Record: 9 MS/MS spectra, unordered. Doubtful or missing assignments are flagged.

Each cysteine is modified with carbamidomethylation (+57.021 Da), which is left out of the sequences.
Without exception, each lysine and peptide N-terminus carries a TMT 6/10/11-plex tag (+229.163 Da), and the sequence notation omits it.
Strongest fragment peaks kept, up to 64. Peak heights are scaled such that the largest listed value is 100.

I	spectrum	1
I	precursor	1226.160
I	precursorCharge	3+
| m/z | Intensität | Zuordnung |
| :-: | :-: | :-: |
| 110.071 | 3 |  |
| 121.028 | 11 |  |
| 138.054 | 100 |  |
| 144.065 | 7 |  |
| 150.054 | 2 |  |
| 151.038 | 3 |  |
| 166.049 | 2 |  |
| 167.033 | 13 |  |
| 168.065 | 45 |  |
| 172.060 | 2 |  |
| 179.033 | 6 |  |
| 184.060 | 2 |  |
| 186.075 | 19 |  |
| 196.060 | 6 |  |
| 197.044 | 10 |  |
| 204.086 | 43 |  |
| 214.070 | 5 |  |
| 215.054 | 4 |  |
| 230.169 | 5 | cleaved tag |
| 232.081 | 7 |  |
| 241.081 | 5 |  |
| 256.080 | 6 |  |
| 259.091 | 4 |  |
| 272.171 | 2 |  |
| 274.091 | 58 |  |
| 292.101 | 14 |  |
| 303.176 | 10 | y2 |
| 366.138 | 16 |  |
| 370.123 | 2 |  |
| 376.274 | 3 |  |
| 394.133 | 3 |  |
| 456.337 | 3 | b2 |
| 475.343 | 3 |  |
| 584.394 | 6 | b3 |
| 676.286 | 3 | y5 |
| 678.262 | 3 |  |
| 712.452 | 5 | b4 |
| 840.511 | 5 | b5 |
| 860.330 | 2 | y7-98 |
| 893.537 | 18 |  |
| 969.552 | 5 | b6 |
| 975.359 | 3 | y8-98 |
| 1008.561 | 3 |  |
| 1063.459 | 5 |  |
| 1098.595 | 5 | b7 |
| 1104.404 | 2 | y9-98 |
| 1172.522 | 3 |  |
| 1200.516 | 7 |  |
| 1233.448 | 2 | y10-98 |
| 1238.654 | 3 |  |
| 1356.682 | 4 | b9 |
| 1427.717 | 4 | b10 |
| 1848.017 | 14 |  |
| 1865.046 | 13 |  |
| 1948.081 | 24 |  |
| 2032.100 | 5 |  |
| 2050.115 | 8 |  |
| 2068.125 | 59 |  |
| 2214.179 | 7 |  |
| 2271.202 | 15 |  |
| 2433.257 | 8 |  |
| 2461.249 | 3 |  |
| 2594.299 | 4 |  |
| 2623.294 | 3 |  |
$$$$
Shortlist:
- LLQQQEEEEACLEEEEEEEDS(ph)DEEDQR	0.90
Order taken from the database: L1-L2, C11-D22, E23-D25, Q26-R27

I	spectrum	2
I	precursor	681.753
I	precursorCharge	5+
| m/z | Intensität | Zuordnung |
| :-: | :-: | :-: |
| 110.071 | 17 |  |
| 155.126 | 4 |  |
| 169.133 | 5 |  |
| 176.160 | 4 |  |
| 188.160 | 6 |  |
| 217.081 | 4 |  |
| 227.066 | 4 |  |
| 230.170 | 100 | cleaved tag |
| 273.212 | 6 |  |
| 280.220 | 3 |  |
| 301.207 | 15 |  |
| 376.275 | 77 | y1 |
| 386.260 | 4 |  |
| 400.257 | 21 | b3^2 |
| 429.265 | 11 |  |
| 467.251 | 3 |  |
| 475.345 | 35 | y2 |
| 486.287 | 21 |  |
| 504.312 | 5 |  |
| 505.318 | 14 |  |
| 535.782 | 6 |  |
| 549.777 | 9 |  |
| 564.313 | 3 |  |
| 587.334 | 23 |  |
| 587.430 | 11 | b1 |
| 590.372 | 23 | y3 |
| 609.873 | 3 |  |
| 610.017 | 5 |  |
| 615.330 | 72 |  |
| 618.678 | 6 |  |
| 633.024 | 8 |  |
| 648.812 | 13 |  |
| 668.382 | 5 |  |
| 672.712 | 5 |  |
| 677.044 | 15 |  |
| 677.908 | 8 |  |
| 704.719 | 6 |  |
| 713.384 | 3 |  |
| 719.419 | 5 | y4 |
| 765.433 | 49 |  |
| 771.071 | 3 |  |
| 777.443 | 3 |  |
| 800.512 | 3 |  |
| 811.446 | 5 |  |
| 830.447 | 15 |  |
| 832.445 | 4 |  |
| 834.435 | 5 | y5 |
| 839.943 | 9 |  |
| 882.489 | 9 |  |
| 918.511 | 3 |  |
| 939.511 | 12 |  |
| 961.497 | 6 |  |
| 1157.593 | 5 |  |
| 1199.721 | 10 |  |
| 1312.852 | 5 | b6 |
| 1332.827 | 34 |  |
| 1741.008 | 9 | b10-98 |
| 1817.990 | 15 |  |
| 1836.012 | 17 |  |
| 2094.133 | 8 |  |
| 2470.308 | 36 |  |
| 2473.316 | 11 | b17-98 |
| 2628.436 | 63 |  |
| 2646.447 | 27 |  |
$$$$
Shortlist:
- KPDGVKES(ph)TESSNTTIEDEDVK	0.30
- KPDGVKESTESS(ph)NTTIEDEDVK	0.15
- KPDGVKEST(ph)ESSNTTIEDEDVK	0.10
- KPDGVKESTESSNTT(ph)IEDEDVK	0.10
- another sequence or form	0.35
The doubt is over which residue is modified.

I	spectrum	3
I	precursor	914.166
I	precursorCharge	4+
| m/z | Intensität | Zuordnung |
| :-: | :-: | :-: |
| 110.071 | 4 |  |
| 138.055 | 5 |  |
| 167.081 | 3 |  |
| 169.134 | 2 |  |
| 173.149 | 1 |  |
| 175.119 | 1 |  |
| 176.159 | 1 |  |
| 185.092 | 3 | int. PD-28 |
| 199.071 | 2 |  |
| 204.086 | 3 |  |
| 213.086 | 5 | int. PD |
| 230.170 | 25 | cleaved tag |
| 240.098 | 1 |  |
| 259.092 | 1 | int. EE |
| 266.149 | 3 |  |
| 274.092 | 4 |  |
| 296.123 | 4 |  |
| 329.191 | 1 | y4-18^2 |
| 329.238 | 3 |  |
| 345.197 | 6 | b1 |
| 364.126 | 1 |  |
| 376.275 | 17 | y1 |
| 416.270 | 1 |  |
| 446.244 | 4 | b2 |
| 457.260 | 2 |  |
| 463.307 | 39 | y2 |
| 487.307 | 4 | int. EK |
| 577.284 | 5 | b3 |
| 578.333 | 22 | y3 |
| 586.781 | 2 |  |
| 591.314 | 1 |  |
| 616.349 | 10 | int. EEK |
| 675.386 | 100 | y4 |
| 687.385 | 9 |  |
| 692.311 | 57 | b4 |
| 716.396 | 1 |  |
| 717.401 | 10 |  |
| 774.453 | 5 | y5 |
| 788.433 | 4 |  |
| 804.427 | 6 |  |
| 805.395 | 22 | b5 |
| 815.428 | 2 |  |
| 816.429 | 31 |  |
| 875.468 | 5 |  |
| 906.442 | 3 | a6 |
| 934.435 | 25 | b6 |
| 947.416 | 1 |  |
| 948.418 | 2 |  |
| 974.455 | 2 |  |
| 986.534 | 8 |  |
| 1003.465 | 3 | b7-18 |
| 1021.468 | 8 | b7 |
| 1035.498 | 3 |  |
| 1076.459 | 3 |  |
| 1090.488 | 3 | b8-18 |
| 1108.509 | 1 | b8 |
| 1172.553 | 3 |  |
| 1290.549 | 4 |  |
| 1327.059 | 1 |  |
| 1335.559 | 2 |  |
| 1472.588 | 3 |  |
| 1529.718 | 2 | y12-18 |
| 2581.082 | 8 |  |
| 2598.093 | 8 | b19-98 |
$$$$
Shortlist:
- DTMDLESSS(ph)SEEEKEDDDDALVPDSK	0.45
- DTMDLESSSS(ph)EEEKEDDDDALVPDSK	0.45
- DTMDLESS(ph)SSEEEKEDDDDALVPDSK	0.05
The doubt is over which residue is modified.

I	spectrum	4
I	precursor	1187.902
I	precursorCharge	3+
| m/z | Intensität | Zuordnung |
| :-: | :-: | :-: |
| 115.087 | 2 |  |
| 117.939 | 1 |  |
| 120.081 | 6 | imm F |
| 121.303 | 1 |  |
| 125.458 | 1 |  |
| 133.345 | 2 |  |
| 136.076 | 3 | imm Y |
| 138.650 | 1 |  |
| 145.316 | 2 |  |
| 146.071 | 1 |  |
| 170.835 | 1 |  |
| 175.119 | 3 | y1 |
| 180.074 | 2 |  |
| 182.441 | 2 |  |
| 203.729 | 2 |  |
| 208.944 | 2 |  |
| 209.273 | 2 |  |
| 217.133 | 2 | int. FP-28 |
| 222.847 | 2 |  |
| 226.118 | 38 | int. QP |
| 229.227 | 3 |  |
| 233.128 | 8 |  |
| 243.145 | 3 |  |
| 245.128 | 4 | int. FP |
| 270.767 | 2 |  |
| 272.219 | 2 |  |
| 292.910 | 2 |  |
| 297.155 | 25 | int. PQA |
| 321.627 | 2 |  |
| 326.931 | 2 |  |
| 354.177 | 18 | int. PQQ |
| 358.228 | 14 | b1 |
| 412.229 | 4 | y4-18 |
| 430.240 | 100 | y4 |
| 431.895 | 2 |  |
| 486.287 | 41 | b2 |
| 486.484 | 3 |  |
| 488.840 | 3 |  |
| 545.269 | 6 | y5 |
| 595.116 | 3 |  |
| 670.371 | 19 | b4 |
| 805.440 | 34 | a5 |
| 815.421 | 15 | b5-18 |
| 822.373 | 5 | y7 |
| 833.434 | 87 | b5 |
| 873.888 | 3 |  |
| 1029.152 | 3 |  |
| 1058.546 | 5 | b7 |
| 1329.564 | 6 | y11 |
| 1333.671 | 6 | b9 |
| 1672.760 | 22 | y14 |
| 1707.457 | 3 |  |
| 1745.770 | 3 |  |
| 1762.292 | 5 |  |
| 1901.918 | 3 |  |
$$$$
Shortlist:
- QQPSYPQQFPYPQAPFVSQYENYDPASR	0.90
Order taken from the database: P3-S4, P6-Q7, Q8-F9, P10-A14, P15-V17, S18-E21, N22-Y23, P25-S27

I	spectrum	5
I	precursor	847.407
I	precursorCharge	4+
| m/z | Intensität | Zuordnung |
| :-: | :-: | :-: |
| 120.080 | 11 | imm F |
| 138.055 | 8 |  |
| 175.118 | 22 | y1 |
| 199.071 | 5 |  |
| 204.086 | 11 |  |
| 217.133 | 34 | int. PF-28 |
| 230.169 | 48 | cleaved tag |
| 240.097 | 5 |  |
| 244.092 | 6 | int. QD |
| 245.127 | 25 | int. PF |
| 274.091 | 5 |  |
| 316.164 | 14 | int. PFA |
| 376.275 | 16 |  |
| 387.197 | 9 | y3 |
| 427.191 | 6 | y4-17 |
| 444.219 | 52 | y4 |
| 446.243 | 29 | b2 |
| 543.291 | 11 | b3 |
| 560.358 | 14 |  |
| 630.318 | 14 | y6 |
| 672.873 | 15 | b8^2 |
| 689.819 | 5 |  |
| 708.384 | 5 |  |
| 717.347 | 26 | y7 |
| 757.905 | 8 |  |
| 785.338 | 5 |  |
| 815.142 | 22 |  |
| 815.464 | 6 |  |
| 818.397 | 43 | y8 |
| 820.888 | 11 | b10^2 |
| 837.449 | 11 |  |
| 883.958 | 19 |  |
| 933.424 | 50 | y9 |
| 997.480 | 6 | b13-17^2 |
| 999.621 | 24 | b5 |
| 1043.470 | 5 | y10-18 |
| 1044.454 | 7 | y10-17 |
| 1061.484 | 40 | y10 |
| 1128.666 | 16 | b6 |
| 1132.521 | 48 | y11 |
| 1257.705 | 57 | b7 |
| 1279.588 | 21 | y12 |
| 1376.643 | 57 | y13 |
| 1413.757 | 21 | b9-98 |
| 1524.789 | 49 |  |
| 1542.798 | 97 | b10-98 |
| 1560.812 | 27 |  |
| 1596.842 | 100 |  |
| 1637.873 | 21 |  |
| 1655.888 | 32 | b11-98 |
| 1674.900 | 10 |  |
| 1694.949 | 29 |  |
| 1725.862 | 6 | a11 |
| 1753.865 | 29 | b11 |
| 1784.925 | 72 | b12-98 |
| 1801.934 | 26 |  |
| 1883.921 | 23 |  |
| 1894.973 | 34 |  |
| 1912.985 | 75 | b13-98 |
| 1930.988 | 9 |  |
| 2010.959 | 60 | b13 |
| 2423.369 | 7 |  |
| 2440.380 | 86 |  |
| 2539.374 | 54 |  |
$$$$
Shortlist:
- SEPVKEESS(ph)ELEQPFAQDTSSVGPDR	0.85
- SEPVKEES(ph)SELEQPFAQDTSSVGPDR	0.10
The doubt is over which residue is modified.
Order taken from the database: S1-E2, V4-K5, S9-E10, E12-Q13, S21-V22, P24-D25

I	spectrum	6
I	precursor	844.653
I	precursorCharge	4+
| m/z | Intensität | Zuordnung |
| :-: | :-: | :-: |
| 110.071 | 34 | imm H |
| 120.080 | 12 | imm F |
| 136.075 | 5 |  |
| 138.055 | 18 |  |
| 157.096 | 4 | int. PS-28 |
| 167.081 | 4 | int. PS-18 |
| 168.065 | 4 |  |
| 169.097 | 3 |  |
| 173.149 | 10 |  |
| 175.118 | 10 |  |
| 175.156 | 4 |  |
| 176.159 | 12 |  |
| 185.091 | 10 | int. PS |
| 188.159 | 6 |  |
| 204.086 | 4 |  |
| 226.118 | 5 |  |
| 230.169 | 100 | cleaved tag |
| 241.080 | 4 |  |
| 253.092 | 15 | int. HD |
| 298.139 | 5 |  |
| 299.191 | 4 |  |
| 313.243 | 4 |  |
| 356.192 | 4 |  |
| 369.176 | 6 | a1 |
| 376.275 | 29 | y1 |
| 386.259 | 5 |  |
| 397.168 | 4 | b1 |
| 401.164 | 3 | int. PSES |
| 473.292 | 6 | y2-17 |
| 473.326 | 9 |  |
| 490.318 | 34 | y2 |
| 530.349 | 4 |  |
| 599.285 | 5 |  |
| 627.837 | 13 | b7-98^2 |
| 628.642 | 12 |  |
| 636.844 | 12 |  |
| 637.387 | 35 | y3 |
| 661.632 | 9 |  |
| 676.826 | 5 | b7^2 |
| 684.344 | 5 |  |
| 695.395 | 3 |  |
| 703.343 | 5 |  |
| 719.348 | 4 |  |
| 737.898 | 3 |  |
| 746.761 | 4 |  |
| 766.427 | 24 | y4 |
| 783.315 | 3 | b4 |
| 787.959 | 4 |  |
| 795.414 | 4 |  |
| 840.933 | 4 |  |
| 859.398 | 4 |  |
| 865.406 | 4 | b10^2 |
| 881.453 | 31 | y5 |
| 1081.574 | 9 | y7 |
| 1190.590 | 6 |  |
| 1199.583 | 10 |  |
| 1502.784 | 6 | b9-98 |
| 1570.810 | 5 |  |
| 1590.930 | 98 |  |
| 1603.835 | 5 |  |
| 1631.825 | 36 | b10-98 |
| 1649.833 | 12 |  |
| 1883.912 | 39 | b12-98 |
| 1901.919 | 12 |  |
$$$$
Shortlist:
- S(ph)QEEPKDTFEHDPSESIDEFNK	0.98
Order taken from the database: Q2-E4, P5-D7, T8-E10, H11-E15, S16-I17

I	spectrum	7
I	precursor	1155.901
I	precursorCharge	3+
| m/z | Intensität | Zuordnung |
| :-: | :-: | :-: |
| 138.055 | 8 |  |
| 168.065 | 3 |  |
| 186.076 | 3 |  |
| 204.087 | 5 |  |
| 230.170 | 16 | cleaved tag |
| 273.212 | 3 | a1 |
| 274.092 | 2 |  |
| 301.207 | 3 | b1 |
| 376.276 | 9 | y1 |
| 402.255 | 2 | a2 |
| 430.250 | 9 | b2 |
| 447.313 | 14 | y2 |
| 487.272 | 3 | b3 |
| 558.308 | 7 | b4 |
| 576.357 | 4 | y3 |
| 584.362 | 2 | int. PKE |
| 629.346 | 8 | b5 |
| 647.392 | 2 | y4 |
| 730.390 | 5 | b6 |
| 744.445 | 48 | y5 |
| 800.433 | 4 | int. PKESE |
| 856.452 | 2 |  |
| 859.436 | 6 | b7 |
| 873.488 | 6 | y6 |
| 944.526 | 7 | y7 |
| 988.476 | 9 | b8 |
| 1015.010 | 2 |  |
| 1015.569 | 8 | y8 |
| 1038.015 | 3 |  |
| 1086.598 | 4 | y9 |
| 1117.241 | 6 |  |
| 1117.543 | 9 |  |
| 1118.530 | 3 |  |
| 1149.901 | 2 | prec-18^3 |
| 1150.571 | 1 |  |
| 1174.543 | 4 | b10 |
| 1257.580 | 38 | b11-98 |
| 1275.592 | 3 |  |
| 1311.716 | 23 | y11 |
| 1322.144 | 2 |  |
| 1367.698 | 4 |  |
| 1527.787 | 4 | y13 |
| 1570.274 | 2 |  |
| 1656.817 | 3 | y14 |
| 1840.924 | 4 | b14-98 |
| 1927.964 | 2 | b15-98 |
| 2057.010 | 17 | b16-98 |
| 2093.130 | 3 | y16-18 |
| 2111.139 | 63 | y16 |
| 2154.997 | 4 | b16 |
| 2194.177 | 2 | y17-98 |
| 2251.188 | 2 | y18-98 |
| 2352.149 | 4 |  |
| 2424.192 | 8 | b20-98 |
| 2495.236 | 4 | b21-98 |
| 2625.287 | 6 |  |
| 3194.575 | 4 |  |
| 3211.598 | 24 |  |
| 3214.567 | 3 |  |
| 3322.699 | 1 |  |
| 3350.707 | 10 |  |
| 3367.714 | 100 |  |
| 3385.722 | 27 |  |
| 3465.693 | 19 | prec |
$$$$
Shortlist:
- AEGAATEEEGT(ph)PKESEPQAAAEPAEAK	0.99
Order taken from the database: E9-G10, P12-K13, S15-E16, P17-Q18

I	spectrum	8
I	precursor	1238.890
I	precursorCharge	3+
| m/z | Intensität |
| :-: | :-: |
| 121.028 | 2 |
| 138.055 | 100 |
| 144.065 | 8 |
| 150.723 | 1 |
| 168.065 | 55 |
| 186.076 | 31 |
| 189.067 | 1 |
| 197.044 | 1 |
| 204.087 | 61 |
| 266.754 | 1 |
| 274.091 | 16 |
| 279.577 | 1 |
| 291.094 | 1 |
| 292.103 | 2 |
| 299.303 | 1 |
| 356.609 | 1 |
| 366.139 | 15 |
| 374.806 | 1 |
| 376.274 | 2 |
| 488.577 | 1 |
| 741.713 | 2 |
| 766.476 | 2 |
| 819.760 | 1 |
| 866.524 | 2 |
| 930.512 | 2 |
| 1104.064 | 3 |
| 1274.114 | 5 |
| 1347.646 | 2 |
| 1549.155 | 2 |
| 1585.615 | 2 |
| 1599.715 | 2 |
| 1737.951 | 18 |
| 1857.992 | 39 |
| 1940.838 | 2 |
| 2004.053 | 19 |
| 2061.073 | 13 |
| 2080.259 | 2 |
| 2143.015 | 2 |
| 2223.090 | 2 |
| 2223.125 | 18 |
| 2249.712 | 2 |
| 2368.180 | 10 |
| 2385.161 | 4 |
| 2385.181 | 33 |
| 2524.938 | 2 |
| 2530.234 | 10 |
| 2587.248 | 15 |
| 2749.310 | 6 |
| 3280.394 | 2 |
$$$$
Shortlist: unknown

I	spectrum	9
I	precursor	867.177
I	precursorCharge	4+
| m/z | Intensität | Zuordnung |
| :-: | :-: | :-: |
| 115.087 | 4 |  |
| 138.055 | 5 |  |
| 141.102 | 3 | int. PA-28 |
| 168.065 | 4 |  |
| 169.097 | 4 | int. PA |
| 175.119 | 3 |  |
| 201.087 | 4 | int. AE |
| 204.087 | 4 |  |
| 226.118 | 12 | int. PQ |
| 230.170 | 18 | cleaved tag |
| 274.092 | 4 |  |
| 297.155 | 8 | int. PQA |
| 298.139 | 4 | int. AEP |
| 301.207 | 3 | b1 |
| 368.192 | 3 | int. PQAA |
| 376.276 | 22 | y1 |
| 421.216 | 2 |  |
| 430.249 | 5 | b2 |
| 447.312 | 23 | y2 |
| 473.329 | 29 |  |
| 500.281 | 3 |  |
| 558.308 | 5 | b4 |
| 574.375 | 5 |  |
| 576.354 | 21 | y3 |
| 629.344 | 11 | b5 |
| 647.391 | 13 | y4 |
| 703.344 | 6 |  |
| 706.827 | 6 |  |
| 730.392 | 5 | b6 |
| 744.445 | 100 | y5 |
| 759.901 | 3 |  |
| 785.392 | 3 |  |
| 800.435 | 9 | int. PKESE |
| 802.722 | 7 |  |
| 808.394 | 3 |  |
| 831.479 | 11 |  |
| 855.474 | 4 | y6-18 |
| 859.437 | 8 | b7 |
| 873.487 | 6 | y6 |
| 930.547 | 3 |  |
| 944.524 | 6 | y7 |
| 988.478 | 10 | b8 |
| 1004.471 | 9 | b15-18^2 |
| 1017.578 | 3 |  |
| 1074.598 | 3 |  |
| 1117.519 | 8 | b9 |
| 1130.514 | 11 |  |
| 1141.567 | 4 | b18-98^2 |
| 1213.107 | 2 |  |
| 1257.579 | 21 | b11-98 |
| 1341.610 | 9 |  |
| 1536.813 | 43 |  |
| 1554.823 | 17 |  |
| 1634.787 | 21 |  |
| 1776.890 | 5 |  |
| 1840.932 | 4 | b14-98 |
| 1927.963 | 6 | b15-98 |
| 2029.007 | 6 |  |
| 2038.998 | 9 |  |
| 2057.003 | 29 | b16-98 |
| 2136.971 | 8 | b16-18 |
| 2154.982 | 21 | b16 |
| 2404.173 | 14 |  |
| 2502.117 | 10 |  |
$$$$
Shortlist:
- AEGAATEEEGT(ph)PKESEPQAAAEPAEAK	0.95
Order taken from the database: G3-A4, G10-E16, P17-A20

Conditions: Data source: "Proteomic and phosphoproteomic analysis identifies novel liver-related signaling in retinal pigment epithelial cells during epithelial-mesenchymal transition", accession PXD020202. The sample comes from Homo sapiens. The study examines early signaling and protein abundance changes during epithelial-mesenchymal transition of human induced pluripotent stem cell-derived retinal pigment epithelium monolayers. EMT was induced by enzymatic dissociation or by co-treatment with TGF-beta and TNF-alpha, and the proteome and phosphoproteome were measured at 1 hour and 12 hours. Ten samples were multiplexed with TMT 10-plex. Enzyme: trypsin. The experiment used Q Exactive as its mass spectrometer. These are deconvoluted peaks, so an ion of higher charge, the precursor included, can appear at its 1+ m/z.